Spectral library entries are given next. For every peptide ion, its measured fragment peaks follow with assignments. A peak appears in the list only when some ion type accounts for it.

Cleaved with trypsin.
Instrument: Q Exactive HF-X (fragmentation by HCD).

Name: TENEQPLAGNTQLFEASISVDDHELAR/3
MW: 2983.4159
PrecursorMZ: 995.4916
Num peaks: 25
101.073 10 Q immonium
175.121 10 y1
203.105 8 a2
231.101 23 b2
244.096 25 int EN
345.145 16 b3
372.155 26 int NEQ
446.196 12 a4
474.189 25 b4
584.238 10 b5-H2O
585.220 12 b5-NH3
602.249 17 b5
625.350 14 y5
740.376 8 y6
855.404 11 y7
1041.512 28 y9
1051.521 22 y19++
1087.043 14 y20++
1183.603 17 y22-NH3++
1192.120 100 y22++
1241.630 15 y11
1247.640 10 y23-NH3++
1312.667 14 y12
1441.712 8 y13
1588.784 10 y14
Match probability: 99%

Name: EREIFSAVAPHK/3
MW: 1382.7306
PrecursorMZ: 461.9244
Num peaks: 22
110.073 18 H immonium
120.083 100 F immonium
129.104 23 y1-H2O
130.088 11 y1-NH3
147.115 17 y1
235.122 24 int PH
266.165 11 y2-H2O
284.175 25 y2
363.219 10 y3-H2O
381.229 55 y3
415.198 15 b3
452.268 30 y4
500.289 12 a4
528.284 49 b4
551.337 26 y5
622.376 14 y6
675.355 19 b5
709.409 20 y7
744.378 16 b6-H2O
762.387 14 b6
805.434 8 a7
833.425 24 b7
Match probability: 99%

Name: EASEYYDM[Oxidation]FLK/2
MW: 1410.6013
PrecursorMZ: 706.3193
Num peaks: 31
102.057 44 a1
120.083 30 F immonium
129.104 16 y1-H2O
130.088 17 y1-NH3
136.077 54 Y immonium
147.115 44 y1
173.094 71 a2
183.079 40 b2-H2O
189.089 26 int SE-CO
199.074 46 int SE-H2O
201.089 42 b2
217.085 70 int SE
260.200 16 y2
270.112 43 b3-H2O
288.122 12 b3
380.150 14 int SEY
399.156 37 b4-H2O
407.270 20 y3
490.309 11 y4-CH4SO
498.239 11 y7++
554.308 24 y4
605.339 16 y5-CH4SO
669.337 55 y5
768.402 40 y6-CH4SO
832.401 100 y6
931.467 40 y7-CH4SO
995.466 81 y7
1060.509 13 y8-CH4SO
1124.513 15 y8
1147.544 22 y9-CH4SO
1211.546 35 y9
Match probability: 99%